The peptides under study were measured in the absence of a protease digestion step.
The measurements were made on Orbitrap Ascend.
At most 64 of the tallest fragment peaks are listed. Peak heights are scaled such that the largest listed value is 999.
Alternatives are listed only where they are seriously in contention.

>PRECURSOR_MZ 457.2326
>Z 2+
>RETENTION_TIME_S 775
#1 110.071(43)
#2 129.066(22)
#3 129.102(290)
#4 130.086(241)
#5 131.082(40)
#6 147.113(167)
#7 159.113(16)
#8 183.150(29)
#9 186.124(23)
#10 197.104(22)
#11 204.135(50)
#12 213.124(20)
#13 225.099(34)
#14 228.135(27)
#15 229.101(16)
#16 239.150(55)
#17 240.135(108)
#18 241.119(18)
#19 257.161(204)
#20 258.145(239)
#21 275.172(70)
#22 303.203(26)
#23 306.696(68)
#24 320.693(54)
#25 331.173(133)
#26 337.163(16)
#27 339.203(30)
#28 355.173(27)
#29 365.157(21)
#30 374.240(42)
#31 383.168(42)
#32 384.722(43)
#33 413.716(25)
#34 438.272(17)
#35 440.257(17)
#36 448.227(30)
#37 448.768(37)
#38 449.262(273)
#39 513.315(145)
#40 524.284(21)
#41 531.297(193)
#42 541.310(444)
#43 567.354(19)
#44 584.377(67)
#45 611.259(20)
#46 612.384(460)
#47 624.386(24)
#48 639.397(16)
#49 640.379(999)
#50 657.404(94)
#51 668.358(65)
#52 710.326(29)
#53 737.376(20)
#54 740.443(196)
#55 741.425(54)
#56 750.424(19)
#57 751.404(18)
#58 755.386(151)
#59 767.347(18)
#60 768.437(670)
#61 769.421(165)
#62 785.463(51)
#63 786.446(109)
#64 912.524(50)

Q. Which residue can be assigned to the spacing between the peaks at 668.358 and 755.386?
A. Between the peaks lies a gap of 87.028, matching serine (S), for which the residue mass is 87.032.

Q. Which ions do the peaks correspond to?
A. 147.113 [y1], 204.135 [y2], 303.203 [y3], 531.297 [y5], 668.358 [y6], 755.386 [y7], 413.716 [y8++], 383.168 [b4], 611.259 [b6], 710.326 [b7], 767.347 [b8], 129.102 [y1-H2O], 130.086 [y1-NH3], 186.124 [y2-H2O], 737.376 [y7-H2O], 365.157 [b4-H2O], 131.082 [a2], 355.173 [a4], 448.227 [precursor-H2O++], 110.071 [imm(H)]

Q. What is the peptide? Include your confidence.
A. SASHPMVGK, firm, 99%

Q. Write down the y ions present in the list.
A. y1, y2, y3, y5, y6, y7 and y8.